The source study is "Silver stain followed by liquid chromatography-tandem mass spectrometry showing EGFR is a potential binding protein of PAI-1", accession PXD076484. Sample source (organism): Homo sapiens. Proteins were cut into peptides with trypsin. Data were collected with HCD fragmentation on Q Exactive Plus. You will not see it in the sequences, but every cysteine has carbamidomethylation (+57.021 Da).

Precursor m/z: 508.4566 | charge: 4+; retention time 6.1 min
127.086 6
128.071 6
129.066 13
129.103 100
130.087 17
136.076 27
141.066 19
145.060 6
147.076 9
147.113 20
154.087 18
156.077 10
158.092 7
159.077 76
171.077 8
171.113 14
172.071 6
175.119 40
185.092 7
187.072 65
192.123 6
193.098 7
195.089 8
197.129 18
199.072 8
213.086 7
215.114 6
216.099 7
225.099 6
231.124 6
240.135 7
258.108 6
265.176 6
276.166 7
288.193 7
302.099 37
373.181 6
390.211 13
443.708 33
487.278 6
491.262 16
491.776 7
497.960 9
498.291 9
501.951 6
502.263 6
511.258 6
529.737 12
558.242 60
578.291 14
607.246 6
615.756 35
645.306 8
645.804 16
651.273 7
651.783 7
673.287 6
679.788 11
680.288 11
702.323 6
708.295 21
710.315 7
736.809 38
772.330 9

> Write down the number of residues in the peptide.
Residue count: 22.

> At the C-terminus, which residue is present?
The residue is arginine (R).

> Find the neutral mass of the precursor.
2029.797 Da, obtained as 4 × (m/z − 1.00728).

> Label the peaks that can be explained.
mz,ion
175.12,y1
673.29,y6
225.10,y6+++
443.71,y8++
529.74,y10++
558.24,y11++
615.76,y12++
651.27,y13++
679.79,y14++
708.30,y15++
736.81,y16++
772.33,y17++
187.07,b2
302.10,b3
158.09,y1-NH3
607.25,y12-NH3++
159.08,a2
129.07,int AG
172.07,int GGG
195.09,int GH
258.11,int ADA
680.29,y14++ iso1

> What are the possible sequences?
DADADAGGGADGGDGRGGHSCR, high, 99%

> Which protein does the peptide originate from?
EKC/KEOPS complex subunit LAGE3 (LAGE3, Q14657), residues 3 to 24.

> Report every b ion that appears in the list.
b2 and b3.

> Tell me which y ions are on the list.
y1, y6, y8, y10, y11, y12, y13, y14, y15, y16 and y17.

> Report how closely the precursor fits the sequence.
The theoretical m/z is 508.4546, which gives an error of +4.0 ppm.